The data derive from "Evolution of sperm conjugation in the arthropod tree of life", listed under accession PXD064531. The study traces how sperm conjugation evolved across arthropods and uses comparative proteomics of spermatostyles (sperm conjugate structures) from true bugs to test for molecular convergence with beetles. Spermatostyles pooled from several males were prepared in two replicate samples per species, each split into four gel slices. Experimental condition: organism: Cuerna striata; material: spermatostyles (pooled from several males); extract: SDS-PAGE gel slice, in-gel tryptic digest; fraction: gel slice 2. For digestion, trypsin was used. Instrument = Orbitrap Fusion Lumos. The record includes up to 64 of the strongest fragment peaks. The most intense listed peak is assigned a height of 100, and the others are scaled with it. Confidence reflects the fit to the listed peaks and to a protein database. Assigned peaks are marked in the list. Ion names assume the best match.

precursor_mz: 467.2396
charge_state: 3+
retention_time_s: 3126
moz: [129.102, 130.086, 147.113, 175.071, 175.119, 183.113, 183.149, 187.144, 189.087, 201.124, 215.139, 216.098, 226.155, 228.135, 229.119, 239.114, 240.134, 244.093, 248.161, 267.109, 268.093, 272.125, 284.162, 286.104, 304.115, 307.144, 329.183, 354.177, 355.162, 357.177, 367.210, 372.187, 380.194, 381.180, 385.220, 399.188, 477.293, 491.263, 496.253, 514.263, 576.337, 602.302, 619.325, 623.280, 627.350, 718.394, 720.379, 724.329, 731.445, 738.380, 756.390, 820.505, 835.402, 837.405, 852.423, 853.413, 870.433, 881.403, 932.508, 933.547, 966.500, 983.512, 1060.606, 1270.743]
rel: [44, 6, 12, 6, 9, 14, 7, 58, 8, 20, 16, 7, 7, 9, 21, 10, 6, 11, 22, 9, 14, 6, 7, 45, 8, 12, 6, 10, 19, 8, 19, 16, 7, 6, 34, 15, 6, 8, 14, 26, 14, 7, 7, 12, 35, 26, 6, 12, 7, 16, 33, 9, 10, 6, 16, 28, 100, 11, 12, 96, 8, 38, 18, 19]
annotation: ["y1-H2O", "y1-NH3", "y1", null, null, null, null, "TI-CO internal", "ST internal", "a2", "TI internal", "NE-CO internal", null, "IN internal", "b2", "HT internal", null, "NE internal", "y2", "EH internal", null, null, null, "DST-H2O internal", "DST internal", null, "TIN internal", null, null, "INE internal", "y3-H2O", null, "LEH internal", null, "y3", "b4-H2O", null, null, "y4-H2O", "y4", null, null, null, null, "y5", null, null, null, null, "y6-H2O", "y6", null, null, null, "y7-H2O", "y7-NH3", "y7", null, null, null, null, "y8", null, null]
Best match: IDSTINELEHTK (confident, 99%)
PTMs: none
Molecular formula: C59H98N16O23
Mass error: -1.5 ppm
Intensity explained: 62%
Cleavages seen: 9 of 11
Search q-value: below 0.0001
Precursor neutral mass: 1398.697 Da
Probably mixed in: QKDPKPLKNEITNLTK (4+), giving b3 372.187, y5 576.337, y8 932.508, y9 1060.606, y11 1270.743